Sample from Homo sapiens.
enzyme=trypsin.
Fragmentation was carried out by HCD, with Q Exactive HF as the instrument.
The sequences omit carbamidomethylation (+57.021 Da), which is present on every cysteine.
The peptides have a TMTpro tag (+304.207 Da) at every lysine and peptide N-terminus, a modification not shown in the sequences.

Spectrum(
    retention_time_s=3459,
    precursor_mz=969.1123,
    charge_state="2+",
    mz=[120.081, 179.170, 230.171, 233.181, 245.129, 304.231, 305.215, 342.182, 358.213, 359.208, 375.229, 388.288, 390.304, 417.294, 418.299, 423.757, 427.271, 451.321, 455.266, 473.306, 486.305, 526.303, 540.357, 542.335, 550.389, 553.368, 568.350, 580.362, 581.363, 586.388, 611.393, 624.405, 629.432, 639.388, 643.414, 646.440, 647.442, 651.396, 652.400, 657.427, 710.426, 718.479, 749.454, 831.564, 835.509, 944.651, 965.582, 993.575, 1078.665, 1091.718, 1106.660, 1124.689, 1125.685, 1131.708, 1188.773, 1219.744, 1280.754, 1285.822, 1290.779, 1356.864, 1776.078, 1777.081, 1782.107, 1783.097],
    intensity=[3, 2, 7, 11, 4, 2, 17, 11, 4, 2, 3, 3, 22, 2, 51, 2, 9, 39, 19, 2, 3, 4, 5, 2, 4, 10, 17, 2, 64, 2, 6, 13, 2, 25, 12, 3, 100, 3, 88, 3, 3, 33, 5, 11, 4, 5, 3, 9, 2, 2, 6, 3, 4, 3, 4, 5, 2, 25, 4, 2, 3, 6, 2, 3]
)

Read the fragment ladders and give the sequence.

Charge 2+ and m/z 969.1123 put the neutral mass of the precursor at 1936.210 Da.

The y-ion series, read from the C-terminus, with a start of 19.018 (water plus a proton):
y1 451.321: +432.303 = K(+304.21)
y2 550.389: +99.068 = V
y3 647.442: +97.053 = P
y4 718.479: +71.037 = A
y5 831.564: +113.085 = L/I
y6 944.651: +113.087 = L/I
y7 1091.718: +147.067 = F
y8 1188.773: +97.055 = P
y9 1285.822: +97.049 = P
y10 1356.864: +71.042 = A
Spacing between the final y ion and MH+: 580.35 = a gap consistent with L/I + Y, after taking off the terminal +304.21

b series, read from the N-terminus, beginning at a proton (1.007):
b1 418.299: +417.292 = L/I with the terminal +304.21
b2 581.363: +163.064 = Y
b3 652.400: +71.037 = A
b4 749.454: +97.054 = P
b6 993.575: +244.121 = a gap consistent with F + P, or L/I + M
b7 1106.660: +113.085 = L/I
b8 1219.744: +113.084 = L/I
b9 1290.779: +71.035 = A
Whole peptide (MH+, less water) minus the last b ion: 628.43 = an unassigned stretch

Matched peptide: LYAPPFILAPVK. Calculated mass: 1936.205 Da. The masses do not tell L from I, so that choice is not read from the ladders.

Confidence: 0.99
Fragment ions:
120.08  immonium F
245.13  int PF
305.22  whole tag
342.18  int PPF
358.21  int PFI
390.30  a1
418.30  b1
451.32  y1
455.27  int PPFI
542.34  int PFILA
550.39  y2
553.37  a2
568.35  int PPFIL
581.36  b2
624.41  a3
629.43  y3-H2O
639.39  int PPFILA
643.41  y9²⁺
647.44  y3
652.40  b3
718.48  y4
749.45  b4
831.56  y5
944.65  y6
965.58  a6
993.58  b6
1078.67  a7
1091.72  y7
1106.66  b7
1188.77  y8
1219.74  b8
1285.82  y9
1290.78  b9
1356.86  y10